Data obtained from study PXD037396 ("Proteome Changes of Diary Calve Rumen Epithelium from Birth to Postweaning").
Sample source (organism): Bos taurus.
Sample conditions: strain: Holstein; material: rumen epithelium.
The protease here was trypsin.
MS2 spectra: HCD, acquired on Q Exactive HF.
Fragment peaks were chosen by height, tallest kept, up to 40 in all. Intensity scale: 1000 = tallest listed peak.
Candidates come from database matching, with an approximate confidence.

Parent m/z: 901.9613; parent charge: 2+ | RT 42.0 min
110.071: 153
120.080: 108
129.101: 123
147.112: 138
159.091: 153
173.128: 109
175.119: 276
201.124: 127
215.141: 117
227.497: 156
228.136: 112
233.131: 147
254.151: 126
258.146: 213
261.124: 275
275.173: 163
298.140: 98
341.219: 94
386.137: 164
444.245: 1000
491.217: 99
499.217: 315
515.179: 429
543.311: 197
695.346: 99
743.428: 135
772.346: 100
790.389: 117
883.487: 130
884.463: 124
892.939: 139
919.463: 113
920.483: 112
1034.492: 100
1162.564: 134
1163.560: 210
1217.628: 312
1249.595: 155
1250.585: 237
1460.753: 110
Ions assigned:
147.112 y1
444.245 y4
543.311 y5
743.428 y7
1217.628 y12
215.141 b2
129.101 y1-H2O
258.146 y2-H2O
254.151 b3-H2O
892.939 parent-H2O²⁺
298.140 int. PAE
159.091 imm. W
Hits:
1. LTGAGWGGC(cam)TVSIVPAEK	0.90
Modifications: carbamidomethylation on C9; Monoisotopic mass: 1801.9033 Da; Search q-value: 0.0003; Protein: N-acetylgalactosamine kinase (GALK2, A0AAA9SZH8); Location: 432-449; Organism: Bos taurus